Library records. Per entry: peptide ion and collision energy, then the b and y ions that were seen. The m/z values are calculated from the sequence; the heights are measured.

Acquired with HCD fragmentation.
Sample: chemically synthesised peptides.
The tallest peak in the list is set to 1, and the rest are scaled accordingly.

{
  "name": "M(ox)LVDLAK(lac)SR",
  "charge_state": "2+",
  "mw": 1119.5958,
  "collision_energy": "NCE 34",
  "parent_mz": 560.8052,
  "peak_mz": [175.119,261.127,262.151,360.195,462.267,475.222,533.304,646.388,761.415,860.484,973.568],
  "rel": [0.197,0.290,0.071,0.301,0.137,0.066,0.340,0.425,1.000,0.847,0.129],
  "annotation": ["y1","b2","y2","b3","y3","b4","y4","y5","y6","y7","y8"]
}

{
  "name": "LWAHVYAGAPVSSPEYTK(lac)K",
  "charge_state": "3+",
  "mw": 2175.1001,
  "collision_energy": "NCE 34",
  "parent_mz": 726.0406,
  "peak_mz": [147.113,300.171,347.229,419.221,448.277,449.732,485.251,508.267,533.777,604.314,607.335,611.340,670.343,740.383,770.398,837.435,841.436,898.457,924.467,938.976,969.494,1011.499,1110.568,1165.615,1207.620,1339.679],
  "rel": [0.180,0.188,0.206,0.320,0.212,0.017,0.038,0.126,0.044,0.067,0.243,0.236,0.056,0.122,0.105,0.747,0.115,0.292,0.244,0.048,1.000,0.677,0.116,0.034,0.132,0.014],
  "annotation": ["y1","b2","y2","y6^2","y3","b8^2","b9^2","b4","b10^2","y10^2","b5","y4","b13^2","y5","b6","y6","b7","b8","y7","y17^2","b9","y8","y9","b11","y10","b13"]
}

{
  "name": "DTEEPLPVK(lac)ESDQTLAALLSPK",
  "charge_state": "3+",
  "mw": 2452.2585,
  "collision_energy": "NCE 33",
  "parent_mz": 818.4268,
  "peak_mz": [147.113,217.082,244.166,331.198,346.124,444.282,475.167,557.366,572.220,628.403,685.304,699.440,786.928,812.524,881.425,884.988,913.572,990.057,1041.630,1156.657,1243.689,1372.732,1572.848],
  "rel": [0.359,0.343,0.871,1.000,0.286,0.200,0.523,0.245,0.128,0.437,0.416,0.737,0.149,0.512,0.125,0.534,0.520,0.157,0.211,0.231,0.534,0.309,0.202],
  "annotation": ["y1","b2","y2","y3","b3","y4","b4","y5","b5","y6","b6","y7","y14^2","y8","b8","y16^2","y9","y18^2","y10","y11","y12","y13","y14"]
}

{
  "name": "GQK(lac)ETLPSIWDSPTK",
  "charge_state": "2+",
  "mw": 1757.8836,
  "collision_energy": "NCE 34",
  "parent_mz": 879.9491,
  "peak_mz": [147.113,186.087,248.160,345.213,386.203,432.245,515.246,547.272,616.294,729.378,733.352,846.436,933.468,1030.520,1143.604,1244.652,1373.695,1573.811],
  "rel": [0.055,0.123,0.022,0.122,0.250,0.235,0.023,0.092,0.017,0.026,0.202,0.059,0.069,1.000,0.127,0.257,0.161,0.049],
  "annotation": ["y1","b2","y2","y3","b3","y4","b4","y5","b5","b6","y6","y7","y8","y9","y10","y11","y12","y13"]
}

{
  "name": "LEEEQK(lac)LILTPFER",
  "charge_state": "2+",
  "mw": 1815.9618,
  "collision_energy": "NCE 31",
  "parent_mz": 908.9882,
  "peak_mz": [175.119,243.134,304.162,372.177,451.230,501.219,528.285,548.283,629.278,635.350,649.330,762.414,829.394,875.499,942.478,988.583,1188.699,1316.757,1445.800],
  "rel": [0.708,0.719,0.089,0.271,0.121,0.128,0.016,1.000,0.034,0.036,0.954,0.498,0.104,0.659,0.118,0.542,0.464,0.168,0.014],
  "annotation": ["y1","b2","y2","b3","y3","b4","b8^2","y4","b5","b10^2","y5","y6","b6","y7","b7","y8","y9","y10","y11"]
}

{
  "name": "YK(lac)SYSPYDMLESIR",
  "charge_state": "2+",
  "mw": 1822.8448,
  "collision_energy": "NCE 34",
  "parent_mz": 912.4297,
  "peak_mz": [175.119,288.203,364.187,375.235,451.219,504.278,617.362,748.402,863.429,1026.492,1123.545,1210.577,1373.641,1460.673],
  "rel": [0.332,0.059,0.562,0.273,0.395,0.088,0.079,0.583,0.137,0.088,1.000,0.635,0.289,0.886],
  "annotation": ["y1","y2","b2","y3","b3","y4","y5","y6","y7","y8","y9","y10","y11","y12"]
}

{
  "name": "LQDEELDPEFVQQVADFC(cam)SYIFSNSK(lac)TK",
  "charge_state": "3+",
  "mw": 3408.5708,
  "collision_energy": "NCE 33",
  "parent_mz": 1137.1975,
  "peak_mz": [147.113,242.150,248.160,357.177,448.277,486.219,535.309,615.262,649.352,728.346,736.384,843.373,883.452,996.536,1069.468,1159.599,1216.537,1246.631,1315.605,1443.664,1741.828],
  "rel": [0.282,0.362,0.181,0.287,0.254,0.140,0.309,0.191,0.270,0.140,0.687,0.478,1.000,0.438,0.283,0.268,0.221,0.409,0.142,0.115,0.164],
  "annotation": ["y1","b2","y2","b3","y3","b4","y4","b5","y5","b6","y6","b7","y7","y8","b9","y9","b10","y10","b11","b12","b15"]
}

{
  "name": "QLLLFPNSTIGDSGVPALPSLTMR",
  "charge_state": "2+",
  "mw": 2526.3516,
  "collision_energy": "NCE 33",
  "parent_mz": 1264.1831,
  "peak_mz": [175.119,242.150,355.234,468.318,615.386,704.376,956.993,985.550,1141.640,1228.672,1343.699,1400.720,1513.804,1614.852,1912.980],
  "rel": [0.151,0.321,0.636,0.163,0.062,0.548,0.078,1.000,0.106,0.694,0.129,0.393,0.218,0.081,0.775],
  "annotation": ["y1","b2","b3","b4","b5","y6","y19^2","y9","y11","y12","y13","y14","y15","y16","y19"]
}